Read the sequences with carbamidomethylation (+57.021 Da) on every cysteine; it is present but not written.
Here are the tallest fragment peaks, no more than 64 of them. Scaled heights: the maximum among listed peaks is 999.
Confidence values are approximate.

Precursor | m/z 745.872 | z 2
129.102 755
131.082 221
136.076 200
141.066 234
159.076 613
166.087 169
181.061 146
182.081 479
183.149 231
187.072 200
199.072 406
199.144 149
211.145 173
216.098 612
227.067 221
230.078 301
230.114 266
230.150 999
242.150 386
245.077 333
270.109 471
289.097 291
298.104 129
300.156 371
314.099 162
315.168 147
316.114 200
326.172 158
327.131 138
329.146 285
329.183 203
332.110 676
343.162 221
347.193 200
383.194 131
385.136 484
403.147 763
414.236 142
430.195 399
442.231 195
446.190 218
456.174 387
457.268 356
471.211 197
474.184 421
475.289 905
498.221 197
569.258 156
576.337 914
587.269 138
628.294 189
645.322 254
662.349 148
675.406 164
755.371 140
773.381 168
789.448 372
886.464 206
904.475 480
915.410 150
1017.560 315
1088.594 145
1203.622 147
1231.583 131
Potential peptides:
- ASEDALDNVTKSQL, probability 99%
Modifications: none
Monoisotopic mass: 1489.7260 Da
Intensity explained: 72%
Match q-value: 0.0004
Source protein: Ribosome biogenesis protein BOP1 homolog (Y48B6A.1, Q9U2A9)
Observed mass: 1489.729 Da
Residues the ladder does not order: A1-S2, Q13-L14
Explained peaks: 131.082 [a2], 141.066 [b2-H2O], 159.076 [b2], 187.072 [int(DA)], 216.098 [int(SQ)], 227.067 [int(ED-H2O)], 230.078 [int(DN)], 230.150 [int(TK)], 242.150 [y2-H2O], 245.077 [int(ED)], 270.109 [b3-H2O], 298.104 [int(EDA-H2O)], 300.156 [int(DAL)], 314.099 [int(SED-H2O)], 315.168 [int(NVT)], 316.114 [int(EDA)], 329.146 [int(DNV)], 329.183 [y3-H2O], 332.110 [int(SED)], 343.162 [int(LDN)], 347.193 [y3], 385.136 [b4-H2O], 403.147 [b4], 430.195 [int(DNVT)], 442.231 [int(LDNV)], 446.190 [a5], 456.174 [b5-H2O], 474.184 [b5], 475.289 [y4], 569.258 [b6-H2O], 576.337 [y5], 587.269 [b6], 675.406 [y6], 789.448 [y7], 886.464 [y8-H2O], 904.475 [y8], 915.410 [b9], 1017.560 [y9], 1088.594 [y10], 1203.622 [y11], 1231.583 [b12]

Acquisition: Sample origin: Caenorhabditis elegans. Enzyme: chymotrypsin.